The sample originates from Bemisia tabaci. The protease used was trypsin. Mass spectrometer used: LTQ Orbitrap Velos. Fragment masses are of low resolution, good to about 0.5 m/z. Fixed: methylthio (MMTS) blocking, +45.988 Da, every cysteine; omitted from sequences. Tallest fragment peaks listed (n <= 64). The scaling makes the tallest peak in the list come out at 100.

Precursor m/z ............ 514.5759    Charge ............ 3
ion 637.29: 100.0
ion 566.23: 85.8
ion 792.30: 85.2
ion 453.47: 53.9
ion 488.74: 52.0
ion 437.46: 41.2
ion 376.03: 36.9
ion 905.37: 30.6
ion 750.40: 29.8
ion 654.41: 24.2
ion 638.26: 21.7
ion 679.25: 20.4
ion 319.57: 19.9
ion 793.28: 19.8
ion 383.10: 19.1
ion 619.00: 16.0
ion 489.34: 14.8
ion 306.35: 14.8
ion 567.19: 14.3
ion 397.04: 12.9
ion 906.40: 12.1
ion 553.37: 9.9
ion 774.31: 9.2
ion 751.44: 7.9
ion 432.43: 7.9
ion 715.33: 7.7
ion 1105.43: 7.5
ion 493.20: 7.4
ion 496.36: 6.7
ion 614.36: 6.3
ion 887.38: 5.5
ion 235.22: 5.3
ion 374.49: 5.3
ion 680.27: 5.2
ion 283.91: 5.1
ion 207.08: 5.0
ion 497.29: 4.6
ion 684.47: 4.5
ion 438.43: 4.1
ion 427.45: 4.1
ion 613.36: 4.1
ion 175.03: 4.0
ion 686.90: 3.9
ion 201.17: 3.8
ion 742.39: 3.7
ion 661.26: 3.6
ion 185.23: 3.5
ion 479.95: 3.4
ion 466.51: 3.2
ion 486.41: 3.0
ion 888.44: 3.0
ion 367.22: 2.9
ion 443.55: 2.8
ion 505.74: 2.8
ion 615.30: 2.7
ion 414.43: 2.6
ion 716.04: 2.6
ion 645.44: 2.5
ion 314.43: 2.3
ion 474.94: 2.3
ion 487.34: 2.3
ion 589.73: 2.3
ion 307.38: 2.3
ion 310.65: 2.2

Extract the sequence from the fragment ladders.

The precursor m/z of 514.5759 at charge 3+ translates to a neutral mass of 1540.706 Da.

y series | from C-terminus | start H2O + H+ (19.018):
y1 175.03: +156.01 = R
y2 306.35: +131.32 = M
y4 566.23: +259.88 = a gap that fits E + M, or F + L/I, or L/I + M(+15.99), or P + Y (order open)
y5 637.29: +71.06 = A
y6 750.40: +113.11 = L/I
Intact peptide (MH+) less the final y ion: 791.31 = a stretch of undetermined residues

b series, reading in from the N-terminus, initial value a proton (1.007):
b2 235.22: +234.21 = a gap that fits A + Y, or F + S, or H + P, or M(+15.99) + S (order open)
b4 493.20: +257.98 = maybe E + E
b5 679.25: +186.05 = W
b6 792.30: +113.05 = L/I
b7 905.37: +113.07 = L/I
b9 1105.43: +200.06 = a gap that fits A + E, or L/I + S, or T + V (order open)
Beyond the last b ion, up to the whole peptide (MH+, less water): 418.27 = a stretch of undetermined residues

b 1105.43 plus y 566.23 differs from the neutral mass plus two protons by 128.94 = E
b 1105.43 plus y 306.35 differs from the neutral mass plus two protons by 130.94 = M

Combined: [234.21][257.98]WLLAEMMR. These steps give only the mass of each gap. Read L as L or I.

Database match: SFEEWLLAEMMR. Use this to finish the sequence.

234.21 = SF (calculated 234.100)
257.98 = EE (calculated 258.085)
Its calculated mass is 1540.705 Da, and the precursor gives 1540.706.

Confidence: very high, 99%
Peak annotations:
y1 175.03
a2 207.08
b2 235.22
y2 306.35
y5²⁺ 319.57
y6²⁺ 376.03
b6²⁺ 397.04
y7²⁺ 432.43
b7²⁺ 453.47
b8²⁺ 488.74
b4 493.20
b9²⁺ 553.37
y4 566.23
y4 13C 567.19
y9²⁺ 589.73
b10²⁺ 619.00
y5 637.29
y5 13C 638.26
y10²⁺ 654.41
b5-H2O 661.26
b5 679.25
b5 13C 680.27
b11²⁺ 684.47
y6 750.40
y6 13C 751.44
b6-H2O 774.31
b6 792.30
b6 13C 793.28
b7-H2O 887.38
b7-H2O 13C 888.44
b7 905.37
b7 13C 906.40
b9 1105.43